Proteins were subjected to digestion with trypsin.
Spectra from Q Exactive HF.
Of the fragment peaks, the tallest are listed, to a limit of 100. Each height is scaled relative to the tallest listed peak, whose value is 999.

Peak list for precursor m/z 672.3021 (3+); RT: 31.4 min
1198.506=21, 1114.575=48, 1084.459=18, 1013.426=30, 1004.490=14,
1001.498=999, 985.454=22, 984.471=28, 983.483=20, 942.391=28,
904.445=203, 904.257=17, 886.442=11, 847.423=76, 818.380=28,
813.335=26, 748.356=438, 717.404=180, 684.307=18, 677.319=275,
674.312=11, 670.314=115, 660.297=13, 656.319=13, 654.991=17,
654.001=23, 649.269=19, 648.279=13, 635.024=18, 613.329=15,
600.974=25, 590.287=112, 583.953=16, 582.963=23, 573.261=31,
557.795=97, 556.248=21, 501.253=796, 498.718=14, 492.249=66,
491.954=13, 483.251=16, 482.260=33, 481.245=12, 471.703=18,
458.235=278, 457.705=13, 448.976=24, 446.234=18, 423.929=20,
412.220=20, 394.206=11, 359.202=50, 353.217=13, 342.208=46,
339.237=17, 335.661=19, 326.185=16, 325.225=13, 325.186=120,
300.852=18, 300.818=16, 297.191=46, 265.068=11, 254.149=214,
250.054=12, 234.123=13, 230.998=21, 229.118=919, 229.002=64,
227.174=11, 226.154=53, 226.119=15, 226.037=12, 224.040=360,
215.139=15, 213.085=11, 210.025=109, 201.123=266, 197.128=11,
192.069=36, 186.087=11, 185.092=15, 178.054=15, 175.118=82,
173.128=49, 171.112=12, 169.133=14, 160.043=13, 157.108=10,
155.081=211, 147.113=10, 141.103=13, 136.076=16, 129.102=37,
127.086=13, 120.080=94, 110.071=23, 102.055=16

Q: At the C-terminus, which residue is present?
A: Arginine, i.e. R.

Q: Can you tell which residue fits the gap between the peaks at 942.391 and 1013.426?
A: The interval measures 71.035 and matches alanine (A), residue mass 71.037.

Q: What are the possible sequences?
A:
1. TVSHMQEEAANFPDPADR | confident

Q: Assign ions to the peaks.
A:
m/z 175.118: y1
m/z 458.235: y4
m/z 573.261: y5
m/z 670.314: y6
m/z 335.661: y6^2+
m/z 201.123: b2
m/z 556.248: b5
m/z 684.307: b6
m/z 813.335: b7
m/z 942.391: b8
m/z 471.703: b8^2+
m/z 1013.426: b9
m/z 1084.459: b10
m/z 1198.506: b11
m/z 157.108: y1-H2O
m/z 457.705: y8-NH3^2+
m/z 984.471: y9-H2O
m/z 985.454: y9-NH3
m/z 173.128: a2
m/z 656.319: a6
m/z 102.055: imm E
m/z 110.071: imm H
m/z 120.080: imm F
Further peaks fit a co-eluting peptide: VEIPGVASSGSPSR (2+, m/z 671.85): b2 229.118, y3 359.202, y4 446.234, y6 590.287, y7 677.319, y8 748.356, y9 847.423, y10 904.445, y11 1001.498, y12 1114.575